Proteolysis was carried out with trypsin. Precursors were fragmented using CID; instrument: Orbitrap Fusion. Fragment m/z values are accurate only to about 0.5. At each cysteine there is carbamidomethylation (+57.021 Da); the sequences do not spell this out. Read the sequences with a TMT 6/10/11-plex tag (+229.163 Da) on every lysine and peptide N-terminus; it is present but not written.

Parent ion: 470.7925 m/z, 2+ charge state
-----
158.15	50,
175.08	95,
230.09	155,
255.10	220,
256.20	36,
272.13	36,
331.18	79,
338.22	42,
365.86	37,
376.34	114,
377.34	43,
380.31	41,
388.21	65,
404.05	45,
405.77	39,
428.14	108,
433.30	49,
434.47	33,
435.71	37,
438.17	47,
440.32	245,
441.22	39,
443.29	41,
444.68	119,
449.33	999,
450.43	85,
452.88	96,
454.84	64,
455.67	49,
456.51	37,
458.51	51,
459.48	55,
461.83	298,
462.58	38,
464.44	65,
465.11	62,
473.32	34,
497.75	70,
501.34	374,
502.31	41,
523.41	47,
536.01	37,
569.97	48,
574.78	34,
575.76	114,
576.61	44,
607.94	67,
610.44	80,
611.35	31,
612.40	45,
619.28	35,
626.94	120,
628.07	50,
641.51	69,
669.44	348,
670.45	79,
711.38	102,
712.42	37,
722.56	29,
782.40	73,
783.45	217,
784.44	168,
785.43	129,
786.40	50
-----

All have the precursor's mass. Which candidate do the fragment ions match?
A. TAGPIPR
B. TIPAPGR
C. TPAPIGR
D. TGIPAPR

D, that is, TGIPAPR.

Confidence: good
Fragment ions:
- 501.34: b3
- 669.44: b5
- 461.83: precursor-H2O^2
- 440.32: y4
- 255.10: y2-NH3
- 175.08: y1
- 610.44: y6
- 331.18: b1
- 670.45: b5 iso1
- 388.21: b2
- 158.15: y1-NH3
- 502.31: b3 iso1
- 441.22: y4 iso1
- 272.13: y2
- 473.32: a3
- 611.35: y6 iso1